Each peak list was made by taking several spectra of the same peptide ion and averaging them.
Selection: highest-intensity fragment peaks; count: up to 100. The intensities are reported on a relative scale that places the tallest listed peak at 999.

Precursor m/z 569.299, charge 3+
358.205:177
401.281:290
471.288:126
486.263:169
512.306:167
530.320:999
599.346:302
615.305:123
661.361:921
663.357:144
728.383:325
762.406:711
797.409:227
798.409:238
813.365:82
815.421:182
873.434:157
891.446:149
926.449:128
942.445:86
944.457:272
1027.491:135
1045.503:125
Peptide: IPFLQESETMELLR, probable
PTMs: none; Theoretical neutral mass: 1704.8757 Da; Matched intensity: 91%; Bonds covered: 9 of 13
Fragment matches: y3 (401.28); y4 (530.32); y5 (661.36); y6 (762.41); y7 (891.45); b3 (358.21); b4 (471.29); b5 (599.35); b6 (728.38); b7 (815.42); b8 (944.46); b9 (1045.50); y4-H2O (512.31); y7-H2O (873.43); b7-H2O (797.41); b8-H2O (926.45); b9-H2O (1027.49); internal PFLQ (486.26); internal PFLQE (615.31)

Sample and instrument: Material from Zea mays was analysed. The method of fragmentation was CID.